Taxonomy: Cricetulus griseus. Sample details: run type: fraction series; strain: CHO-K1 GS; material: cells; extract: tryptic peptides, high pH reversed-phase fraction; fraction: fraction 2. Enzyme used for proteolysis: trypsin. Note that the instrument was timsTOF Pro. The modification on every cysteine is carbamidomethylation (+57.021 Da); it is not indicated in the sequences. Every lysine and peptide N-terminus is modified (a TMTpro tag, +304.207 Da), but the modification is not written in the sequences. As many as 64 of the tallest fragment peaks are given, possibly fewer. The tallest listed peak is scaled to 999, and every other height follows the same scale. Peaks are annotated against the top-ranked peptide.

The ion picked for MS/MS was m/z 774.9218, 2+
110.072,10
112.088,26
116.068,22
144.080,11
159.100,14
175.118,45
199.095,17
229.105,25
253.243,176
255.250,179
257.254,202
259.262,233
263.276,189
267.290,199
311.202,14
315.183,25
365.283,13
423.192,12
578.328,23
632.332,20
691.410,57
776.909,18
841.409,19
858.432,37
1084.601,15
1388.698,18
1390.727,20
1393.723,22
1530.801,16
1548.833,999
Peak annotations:
- 112.088: imm R-NH3
- 175.118: y_1
- 578.328: b_2
- 632.332: y_6
- 691.410: b_3
- 841.409: y_8-NH3
- 858.432: y_8
- 1084.601: y_10
- 1548.833: prec
Possible sequences:
1) CLLPEGASELR, 0.90
PTMs: only the fixed ones
Theoretical neutral mass: 1547.8302 Da
Cleavages seen: 5 of 10
Stretches of unproven order: P4-E5, G6-L10